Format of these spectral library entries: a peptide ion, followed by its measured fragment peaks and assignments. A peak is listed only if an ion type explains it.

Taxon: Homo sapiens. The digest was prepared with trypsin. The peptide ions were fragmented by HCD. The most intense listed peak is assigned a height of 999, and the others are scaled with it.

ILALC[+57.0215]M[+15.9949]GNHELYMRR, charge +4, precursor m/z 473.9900
(110.072 : 101) imm. H;
(112.088 : 40) imm. R-NH3;
(133.044 : 225) imm. C(cam);
(136.076 : 97) imm. Y;
(175.120 : 235) y1;
(199.181 : 634) a2;
(227.176 : 229) b2;
(298.213 : 45) b3;
(345.160 : 47) int(ALC[+57.0215]);
(369.709 : 79) y5++;
(494.887 : 220) y11+++;
(502.759 : 57) y7++;
(532.582 : 106) y12+++;
(559.782 : 49) y8++;
(588.293 : 438) y9++;
(629.812 : 545) y10-CH4SO++;
(661.811 : 336) y10++;
(709.827 : 999) y11-CH4SO++;
(733.314 : 80) y11-NH3++;
(733.816 : 85) y11-NH3++ iso1;
(738.411 : 42) y5;
(741.826 : 654) y11++;
(766.370 : 252) y12-CH4SO++;
(798.368 : 119) y12++;
(801.887 : 75) y13-CH4SO++;
(802.390 : 94) y13-CH4SO++ iso1;
(833.886 : 34) y13++;
(834.387 : 59) y13++ iso1
Conf.: 99%

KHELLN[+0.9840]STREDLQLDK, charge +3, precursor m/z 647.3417
(147.113 : 350) y1;
(262.141 : 208) y2;
(375.224 : 86) y3;
(602.813 : 272) y10++;
(604.643 : 999) y15+++;
(616.366 : 214) y5;
(641.341 : 95) precursor-H2O+++;
(641.671 : 267) precursor-NH3+++;
(719.363 : 199) b12++;
(773.416 : 98) y13++;
(773.911 : 107) y13++ iso1;
(828.924 : 90) y14-H2O++;
(837.929 : 631) y14++;
(906.462 : 494) y15++
Conf.: 99%

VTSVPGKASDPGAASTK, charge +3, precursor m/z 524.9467
(129.103 : 256) y1-H2O;
(130.086 : 33) y1-NH3;
(147.113 : 47) y1;
(155.082 : 35) int(PG);
(159.113 : 142) int(SV-CO);
(173.129 : 352) a2;
(183.113 : 84) b2-H2O;
(186.124 : 64) int(GK);
(187.108 : 36) int(SV);
(201.124 : 245) b2;
(248.161 : 32) y2;
(270.145 : 276) b3-H2O;
(283.177 : 164) int(PGK);
(288.156 : 33) b3;
(316.174 : 107) y7++;
(335.193 : 66) y3;
(354.214 : 71) int(PGKA);
(369.214 : 51) b4-H2O;
(406.230 : 26) y4;
(516.770 : 75) y11++;
(518.941 : 12) precursor-H2O+++;
(534.288 : 29) y6;
(545.281 : 46) y12++;
(556.273 : 255) int(PGKASD);
(584.803 : 64) y13-H2O++;
(593.807 : 999) y13++;
(613.329 : 37) y7-H2O;
(631.342 : 506) y7;
(643.341 : 42) y14++;
(686.857 : 100) y15++;
(737.382 : 117) y16++;
(746.368 : 31) y8;
(833.402 : 100) y9;
(904.438 : 135) y10;
(1089.548 : 33) y12;
(1186.608 : 63) y13
Conf.: 99%